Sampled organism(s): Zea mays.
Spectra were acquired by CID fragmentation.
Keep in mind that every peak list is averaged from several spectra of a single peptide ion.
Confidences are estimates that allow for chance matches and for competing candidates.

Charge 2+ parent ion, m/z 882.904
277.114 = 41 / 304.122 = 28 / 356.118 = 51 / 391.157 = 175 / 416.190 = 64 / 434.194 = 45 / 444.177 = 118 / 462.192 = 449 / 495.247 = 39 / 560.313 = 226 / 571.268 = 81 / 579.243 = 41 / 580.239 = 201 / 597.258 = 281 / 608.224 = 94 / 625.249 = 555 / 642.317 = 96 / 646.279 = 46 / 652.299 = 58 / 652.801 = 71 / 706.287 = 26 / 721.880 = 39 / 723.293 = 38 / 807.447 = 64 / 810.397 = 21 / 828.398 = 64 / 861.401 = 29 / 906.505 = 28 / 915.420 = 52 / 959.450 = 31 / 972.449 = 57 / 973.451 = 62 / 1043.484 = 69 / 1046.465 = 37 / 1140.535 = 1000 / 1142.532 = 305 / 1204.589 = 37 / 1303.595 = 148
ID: EFNAYPAGSWFNFSK
Confidence: 99%
Could also be: none
Calculated monoisotopic mass: 1763.7944 Da
Matched intensity: 72%
What each peak is: 1140.535: y10, 625.249: b5, 462.192: b4, 597.258: a5, 391.157: b3, 1303.595: y11, 444.177: b4-H2O, 642.317: y5, 608.224: b5-NH3, 652.801: y11²⁺ M+1, 1043.484: y9, 828.398: y6, 973.451: y8 M+1, 652.299: y11²⁺, 972.449: y8, 915.420: y7, 434.194: a4, 277.114: b2, 495.247: y4, 810.397: y6-H2O